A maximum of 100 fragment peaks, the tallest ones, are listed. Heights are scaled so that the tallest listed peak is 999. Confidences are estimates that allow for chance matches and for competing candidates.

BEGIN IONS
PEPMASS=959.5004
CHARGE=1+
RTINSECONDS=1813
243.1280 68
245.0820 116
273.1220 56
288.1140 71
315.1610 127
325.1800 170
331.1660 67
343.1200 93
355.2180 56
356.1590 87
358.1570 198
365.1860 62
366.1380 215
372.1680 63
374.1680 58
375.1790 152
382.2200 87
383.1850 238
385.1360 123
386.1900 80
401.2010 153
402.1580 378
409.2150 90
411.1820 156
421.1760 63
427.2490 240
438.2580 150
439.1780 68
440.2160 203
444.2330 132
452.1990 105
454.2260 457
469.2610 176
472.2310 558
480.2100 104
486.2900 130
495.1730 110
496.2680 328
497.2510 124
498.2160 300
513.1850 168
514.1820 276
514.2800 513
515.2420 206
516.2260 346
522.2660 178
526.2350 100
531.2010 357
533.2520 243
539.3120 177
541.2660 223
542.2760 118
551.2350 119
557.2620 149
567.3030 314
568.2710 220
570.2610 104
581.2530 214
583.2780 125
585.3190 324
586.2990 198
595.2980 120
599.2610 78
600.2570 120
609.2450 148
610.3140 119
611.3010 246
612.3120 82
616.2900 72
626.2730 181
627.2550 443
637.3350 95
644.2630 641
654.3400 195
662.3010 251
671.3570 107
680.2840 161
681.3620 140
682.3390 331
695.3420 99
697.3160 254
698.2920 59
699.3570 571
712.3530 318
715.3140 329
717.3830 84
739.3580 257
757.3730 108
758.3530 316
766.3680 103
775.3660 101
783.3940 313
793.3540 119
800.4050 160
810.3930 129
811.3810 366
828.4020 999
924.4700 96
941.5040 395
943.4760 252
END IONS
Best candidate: LAIESANEL (99%)
Formula: C41H70N10O16
Theoretical neutral mass: 958.4971 Da
Precursor mass error: -4.2 ppm
Share of listed intensity explained: 41%
Source protein: Probable ATP-dependent RNA helicase DDX46 (DDX46, Q7L014)
Species: Homo sapiens
Peak assignments: 375.1790 (y3); 533.2520 (y5); 662.3010 (y6); 775.3660 (y7); 427.2490 (b4); 514.2800 (b5); 585.3190 (b6); 699.3570 (b7); 828.4020 (b8); 243.1280 (y2-H2O); 515.2420 (y5-H2O); 516.2260 (y5-NH3); 644.2630 (y6-H2O); 757.3730 (y7-H2O); 758.3530 (y7-NH3); 496.2680 (b5-H2O); 567.3030 (b6-H2O); 681.3620 (b7-H2O); 682.3390 (b7-NH3); 810.3930 (b8-H2O); 811.3810 (b8-NH3); 486.2900 (a5); 671.3570 (a7); 800.4050 (a8); 941.5040 (precursor-H2O); 288.1140 (ESA internal); 401.2010 (AIES internal); 402.1580 (ESAN internal)

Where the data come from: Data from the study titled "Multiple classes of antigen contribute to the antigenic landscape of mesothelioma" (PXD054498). The material is from Homo sapiens. Sample details: material: pleural effusion cells; clinical group: epithelioid malignant pleural mesothelioma; extract: HLA class I peptides (W6/32 immunoprecipitation). No protease was added before measurement. The measurements were made on Bruker Daltonics timsTOF series.